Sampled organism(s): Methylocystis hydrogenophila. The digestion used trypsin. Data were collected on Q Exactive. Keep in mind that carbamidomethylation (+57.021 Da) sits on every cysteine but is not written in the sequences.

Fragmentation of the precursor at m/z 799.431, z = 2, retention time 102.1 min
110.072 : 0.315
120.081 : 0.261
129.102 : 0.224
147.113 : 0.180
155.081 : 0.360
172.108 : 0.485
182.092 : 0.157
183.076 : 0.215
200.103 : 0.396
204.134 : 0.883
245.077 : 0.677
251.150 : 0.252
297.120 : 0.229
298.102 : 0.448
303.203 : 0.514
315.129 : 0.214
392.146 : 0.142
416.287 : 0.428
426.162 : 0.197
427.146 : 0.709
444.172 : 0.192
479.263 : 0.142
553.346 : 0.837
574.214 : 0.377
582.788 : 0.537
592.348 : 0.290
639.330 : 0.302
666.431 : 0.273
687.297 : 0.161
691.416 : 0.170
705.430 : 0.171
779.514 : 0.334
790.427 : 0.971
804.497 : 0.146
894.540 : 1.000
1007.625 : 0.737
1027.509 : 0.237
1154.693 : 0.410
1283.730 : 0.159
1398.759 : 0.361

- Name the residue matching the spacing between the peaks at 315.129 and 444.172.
  The distance between the peaks is 129.043, which fits the residue mass of glutamate (E), 129.043.

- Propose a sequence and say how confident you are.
  QADEFIDLIHLVGK
Chance of being right: 99%

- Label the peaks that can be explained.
  147.113 = y1, 204.134 = y2, 303.203 = y3, 416.287 = y4, 553.346 = y5, 666.431 = y6, 779.514 = y7, 894.540 = y8, 1007.625 = y9, 1154.693 = y10, 1283.730 = y11, 1398.759 = y12, 200.103 = b2, 315.129 = b3, 444.172 = b4, 129.102 = y1-H2O, 182.092 = b2-H2O, 183.076 = b2-NH3, 297.120 = b3-H2O, 298.102 = b3-NH3, 426.162 = b4-H2O, 427.146 = b4-NH3, 574.214 = b5-NH3, 687.297 = b6-NH3, 1027.509 = b9-H2O, 582.788 = b10-H2O 2+, 639.330 = b11-H2O 2+, 172.108 = a2, 790.427 = precursor-H2O 2+, 245.077 = internal DE, 251.150 = internal IH, 392.146 = internal DEF, 479.263 = internal DLIH, 110.072 = Imm-H, 120.081 = Imm-F

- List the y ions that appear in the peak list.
  y1, y2, y3, y4, y5, y6, y7, y8, y9, y10, y11 and y12.